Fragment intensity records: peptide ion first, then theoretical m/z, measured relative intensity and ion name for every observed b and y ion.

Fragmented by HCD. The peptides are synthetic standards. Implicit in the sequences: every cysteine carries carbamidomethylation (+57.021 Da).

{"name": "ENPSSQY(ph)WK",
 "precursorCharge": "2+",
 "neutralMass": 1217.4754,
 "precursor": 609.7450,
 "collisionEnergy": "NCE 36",
 "x": [147.113,244.093,333.192,488.202,576.222,704.280,791.312,878.344,975.397],
 "rel_int": [340,310,320,649,629,160,809,999,659],
 "label": ["y1+","b2+","y2+","y7++","y3+","y4+","y5+","y6+","y7+"]}

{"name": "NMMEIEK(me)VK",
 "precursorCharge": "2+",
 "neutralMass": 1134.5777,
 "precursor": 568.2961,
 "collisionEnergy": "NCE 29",
 "x": [147.113,246.091,246.181,377.131,388.292,445.754,506.174,511.275,517.334,619.258,630.419,748.300,759.461,890.502,989.479,1021.542],
 "rel_int": [90,400,30,170,100,180,80,240,140,10,280,30,539,999,100,40],
 "label": ["y1+","b2+","y2+","b3+","y3+","y7++","b4+","y8++","y4+","b5+","y5+","b6+","y6+","y7+","b8+","y8+"]}

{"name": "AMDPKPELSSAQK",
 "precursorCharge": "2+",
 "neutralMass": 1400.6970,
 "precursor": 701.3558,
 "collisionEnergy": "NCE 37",
 "x": [147.113,203.085,275.171,318.112,346.208,430.230,433.241,494.277,520.273,542.803,633.357,762.399,769.355,859.452,882.439,987.547,1084.600,1127.540,1199.627],
 "rel_int": [130,120,60,100,70,110,90,50,130,80,120,60,30,999,10,50,150,20,10],
 "label": ["y1+","b2+","y2+","b3+","y3+","y8++","y4+","y9++","y5+","y10++","y6+","y7+","b7+","y8+","b8+","y9+","y10+","b11+","y11+"]}

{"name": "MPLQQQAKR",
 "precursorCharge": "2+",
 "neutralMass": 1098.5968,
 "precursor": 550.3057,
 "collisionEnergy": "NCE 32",
 "x": [175.119,229.101,303.214,342.185,374.251,379.717,436.259,470.243,484.785,502.310,630.368,726.360,758.427,797.397,871.511,925.492,968.564],
 "rel_int": [240,60,40,150,50,60,170,60,999,100,210,20,320,20,290,30,190],
 "label": ["y1+","b2+","y2+","b3+","y3+","y6++","y7++","b4+","y8++","y4+","y5+","b6+","y6+","b7+","y7+","b8+","y8+"]}

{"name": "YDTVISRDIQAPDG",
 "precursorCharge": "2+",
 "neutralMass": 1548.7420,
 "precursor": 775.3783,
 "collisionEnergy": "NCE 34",
 "x": [191.066,279.098,288.119,359.156,380.145,479.214,592.298,835.431,871.427,950.458,958.459,1063.542,1071.543,1170.611,1191.600,1262.638,1271.659,1386.686],
 "rel_int": [50,200,999,210,180,40,10,20,20,170,150,70,200,60,210,230,70,10],
 "label": ["y2+","b2+","y3+","y4+","b3+","b4+","b5+","b7+","y8+","b8+","y9+","b9+","y10+","y11+","b10+","b11+","y12+","y13+"]}

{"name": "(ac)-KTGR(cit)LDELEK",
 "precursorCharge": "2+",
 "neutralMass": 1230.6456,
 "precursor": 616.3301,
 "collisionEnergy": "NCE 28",
 "x": [147.113,171.113,272.160,276.155,329.182,389.239,518.282,531.277,633.309,714.378,746.393,843.421,960.500,1061.547,1085.547],
 "rel_int": [460,999,300,200,50,230,350,100,260,140,929,90,350,699,70],
 "label": ["y1+","b1+","b2+","y2+","b3+","y3+","y4+","y9++","y5+","b6+","y6+","b7+","y8+","y9+","b9+"]}